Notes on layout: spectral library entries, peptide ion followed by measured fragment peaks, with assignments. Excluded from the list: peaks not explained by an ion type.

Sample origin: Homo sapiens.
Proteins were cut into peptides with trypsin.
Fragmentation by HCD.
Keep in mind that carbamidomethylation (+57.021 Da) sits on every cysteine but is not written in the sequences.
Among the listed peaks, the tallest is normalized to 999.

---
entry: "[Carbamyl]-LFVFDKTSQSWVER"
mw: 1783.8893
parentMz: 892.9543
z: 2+
mz_values: [129.1024, 157.0972, 175.1188, 219.1489, 244.1286, 247.1448, 276.1722, 304.1647, 362.1709, 375.2387, 386.2061, 391.1965, 403.2332, 509.2415, 560.7910, 589.3044, 618.3031, 618.8035, 676.3377, 683.3210, 691.8400, 741.3676, 804.3990, 974.4743, 975.4591, 992.4775, 1120.5730, 1217.5865, 1235.6022, 1382.6694, 1481.7354]
intensity_values: [469, 450, 297, 156, 97, 108, 31, 999, 65, 25, 67, 33, 288, 62, 90, 68, 22, 26, 125, 23, 92, 61, 86, 54, 26, 589, 339, 22, 334, 500, 129]
assignment: ["a1", "b1", "y1", "int(FV-CO)", "int(DK)", "int(FV)", "a2", "b2", "int(VFD)", "a3", "y3-NH3", "int(FDK)", "b3", "int(FVFD)", "y9 2+", "y4", "y10 2+", "y10 2+ isotope", "y5", "b11-NH3 2+", "b11 2+", "b12 2+", "y6", "y8-H2O", "y8-NH3", "y8", "y9", "y10-H2O", "y10", "b11", "b12"]
P(correct): 99%

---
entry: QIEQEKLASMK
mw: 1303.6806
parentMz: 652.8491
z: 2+
mz_values: [101.0718, 102.0556, 104.0537, 129.1027, 130.0867, 147.1132, 214.1555, 224.1403, 225.1242, 240.0983, 242.1511, 258.1090, 278.1537, 353.1830, 354.1647, 365.1864, 371.1924, 418.2138, 436.2229, 459.2433, 467.7569, 481.2428, 523.2712, 531.2995, 532.2774, 549.3071, 588.8206, 610.2839, 611.2668, 643.8446, 644.3397, 677.4050, 738.3829, 806.4465, 852.4467, 916.4875, 917.4719, 922.5001, 923.4910, 934.5046, 1045.5306, 1063.5477, 1140.5721]
intensity_values: [61, 83, 73, 355, 181, 314, 420, 121, 94, 81, 100, 97, 157, 74, 70, 178, 57, 31, 180, 45, 32, 36, 79, 64, 64, 169, 33, 60, 73, 599, 999, 171, 47, 174, 69, 30, 95, 36, 63, 138, 62, 381, 32]
assignment: ["a1", "E immonium", "M immonium", "y1-H2O", "y1-NH3", "y1", "a2", "b2-H2O", "b2-NH3", "int(EQ-H2O)", "b2", "int(EQ)", "y2", "b3-H2O", "b3-NH3", "y3", "b3", "y4-H2O", "y4", "y8-NH3 2+", "y8 2+", "b4-H2O", "y9-H2O 2+", "y5-H2O", "y9 2+", "y5", "y10 2+", "b5-H2O", "b5-NH3", "precursor-H2O 2+", "precursor-NH3 2+", "y6", "b6-H2O", "y7", "b7-NH3", "y8-H2O", "y8-NH3", "b8-H2O", "b8-NH3", "y8", "y9-H2O", "y9", "b10-H2O"]
P(correct): 99%

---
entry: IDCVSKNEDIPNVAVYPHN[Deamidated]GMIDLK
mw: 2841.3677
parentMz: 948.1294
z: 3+
mz_values: [110.0717, 129.1028, 130.0868, 133.0436, 136.0764, 147.1130, 171.1136, 201.1244, 212.1035, 229.1186, 235.1198, 244.0939, 245.0773, 260.1974, 311.1722, 350.1461, 382.2080, 389.1492, 464.7324, 513.2624, 594.7897, 644.3378, 676.3707, 742.8551, 791.3989, 834.9224, 928.4570, 946.4323, 1025.5096, 1061.4586, 1156.5387, 1157.5184, 1174.5422, 1188.5715, 1287.6310, 1288.6412, 1292.1038, 1358.6847]
intensity_values: [173, 757, 262, 144, 236, 381, 56, 113, 715, 113, 152, 61, 132, 725, 466, 106, 301, 266, 256, 220, 142, 63, 378, 144, 426, 168, 262, 145, 999, 331, 100, 145, 714, 319, 130, 137, 60, 185]
assignment: ["H immonium", "y1-H2O", "y1-NH3", "C(cam) immonium", "Y immonium", "y1", "int(VA)", "a2", "int(PN)", "b2", "int(PH)", "int(NE)", "int(ED)", "y2", "int(PNV)", "int(PHN[Deamidated])", "int(PNVA)", "b3", "y8 2+", "y9 2+", "y10 2+", "int(PNVAVY)", "y6", "b13 2+", "y7", "y15 2+", "y8", "b8", "y9", "b9", "b10-H2O", "b10-NH3", "b10", "y10", "y11", "y11 isotope", "b23 2+", "y12"]
P(correct): 99%

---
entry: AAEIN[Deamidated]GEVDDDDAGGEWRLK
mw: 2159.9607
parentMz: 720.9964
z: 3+
mz_values: [101.0717, 102.0557, 115.0873, 129.0665, 129.1028, 130.0870, 143.0820, 145.0613, 147.1132, 159.0922, 173.0559, 173.0925, 201.0873, 201.1240, 215.1398, 225.1235, 229.1181, 243.1354, 244.0936, 260.1976, 272.1250, 302.0992, 357.2135, 401.1695, 416.2983, 461.1147, 602.3761, 631.2941, 688.8174, 738.3464, 738.8505, 788.4407, 802.8674, 831.3774, 845.4680, 879.8845, 880.3792, 888.8904, 889.3925, 916.5050, 945.4354, 945.9330, 1001.4375, 1261.5851, 1376.6135]
intensity_values: [100, 393, 511, 96, 359, 231, 999, 74, 323, 95, 104, 119, 141, 224, 289, 94, 86, 119, 45, 46, 880, 440, 88, 94, 46, 44, 157, 116, 179, 250, 291, 70, 73, 329, 176, 44, 263, 792, 970, 222, 166, 268, 89, 84, 131]
assignment: ["int(AG-CO)", "E immonium", "a2", "int(AG)", "y1-H2O", "y1-NH3", "b2", "int(N[Deamidated]G-CO)", "y1", "W immonium", "int(N[Deamidated]G)", "int(AE-CO)", "int(AE)", "int(IN[Deamidated]-CO)", "int(EI-CO)", "int(EI-H2O)", "int(IN[Deamidated])", "int(EI)", "int(DAG)", "y2", "b3", "int(N[Deamidated]GE)", "y5-H2O 2+", "int(N[Deamidated]GEV)", "y3", "int(DDDD)", "y4", "y11 2+", "y12 2+", "y13 2+", "y13 2+ isotope", "y6", "y14 2+", "y15 2+", "y7", "y16-H2O 2+", "y16-NH3 2+", "y16 2+", "y16 2+ isotope", "y8", "y17 2+", "y17 2+ isotope", "y18-NH3 2+", "y11", "y12"]
P(correct): 99%